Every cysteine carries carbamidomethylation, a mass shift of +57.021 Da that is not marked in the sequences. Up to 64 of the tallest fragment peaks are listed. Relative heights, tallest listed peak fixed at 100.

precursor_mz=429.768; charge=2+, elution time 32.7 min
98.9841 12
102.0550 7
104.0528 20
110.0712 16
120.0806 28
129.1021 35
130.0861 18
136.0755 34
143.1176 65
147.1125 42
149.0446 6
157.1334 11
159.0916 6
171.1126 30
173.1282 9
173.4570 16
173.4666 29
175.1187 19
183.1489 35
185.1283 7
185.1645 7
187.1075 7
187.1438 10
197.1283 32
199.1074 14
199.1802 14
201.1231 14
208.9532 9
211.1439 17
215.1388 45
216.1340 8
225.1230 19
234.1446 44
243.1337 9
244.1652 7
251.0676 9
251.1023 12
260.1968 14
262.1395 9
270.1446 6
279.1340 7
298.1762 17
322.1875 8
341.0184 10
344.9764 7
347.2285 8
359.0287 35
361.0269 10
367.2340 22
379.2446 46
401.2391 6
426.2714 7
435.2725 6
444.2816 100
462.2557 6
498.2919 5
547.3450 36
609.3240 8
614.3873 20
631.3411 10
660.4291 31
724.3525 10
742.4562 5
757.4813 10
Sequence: TPVTVTLK - 50%; TPISSILK - 30%
Ions assigned (best match): y1-H2O at 129.1021 | y1-NH3 at 130.0861 | y1 at 147.1125 | a2 at 171.1126 | b2 at 199.1074 | y2 at 260.1968 | b3 at 298.1762 | y7++ at 379.2446 | b5 at 498.2919 | y6 at 660.4291 | y7 at 757.4813

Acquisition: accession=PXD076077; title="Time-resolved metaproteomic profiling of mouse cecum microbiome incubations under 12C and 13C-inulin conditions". Protein digestion was performed with trypsin. Recorded with HCD fragmentation (instrument: Orbitrap Fusion).